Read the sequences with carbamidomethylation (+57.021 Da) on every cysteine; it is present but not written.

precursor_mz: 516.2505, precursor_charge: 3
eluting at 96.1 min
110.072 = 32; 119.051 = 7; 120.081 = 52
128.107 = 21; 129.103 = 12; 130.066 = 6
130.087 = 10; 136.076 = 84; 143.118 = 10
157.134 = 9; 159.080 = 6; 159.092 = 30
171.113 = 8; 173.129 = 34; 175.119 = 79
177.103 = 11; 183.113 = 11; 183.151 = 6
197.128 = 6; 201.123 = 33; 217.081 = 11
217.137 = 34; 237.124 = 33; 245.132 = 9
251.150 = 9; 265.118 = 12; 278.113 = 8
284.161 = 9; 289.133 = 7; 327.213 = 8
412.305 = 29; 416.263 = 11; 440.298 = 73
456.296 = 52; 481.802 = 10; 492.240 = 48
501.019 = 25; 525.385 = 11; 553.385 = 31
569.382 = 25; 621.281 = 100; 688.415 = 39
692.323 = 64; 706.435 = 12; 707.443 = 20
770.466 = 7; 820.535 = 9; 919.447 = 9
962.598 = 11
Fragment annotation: 175.119 [y1 +R], 492.240 [y3 +WM], 621.281 [y4 +E], 692.323 [y5 +A], 919.447 [y7 +NL], 201.123 [b2 +VT], 289.133 [y2-NH3], 183.113 [b2-H2O], 284.161 [b3-H2O], 173.129 [a2], 237.124 [TY-CO internal], 265.118 [TY internal], 278.113 [YN internal], 136.076 [imm. Y], 159.092 [imm. W]
Interpretation: VTTYYNLAEWMR
Confidence: 0.99
Modifications: none
Precursor mass error: +0.7 ppm
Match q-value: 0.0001
From protein: SnoaL-like domain-containing protein (Pden_2128, A1B3X6)
Residues: 118-129
Order taken from the database: V1-T2, T3-Y5, N6-L7, W10-M11

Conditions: Sample species: Paracoccus denitrificans PD1222. Experimental condition: strain: PD1222; material: cells; time: mid-exponential phase; extract: SDS lysate, tryptic peptides (SP3). Digest: trypsin. MS instrument: Q Exactive.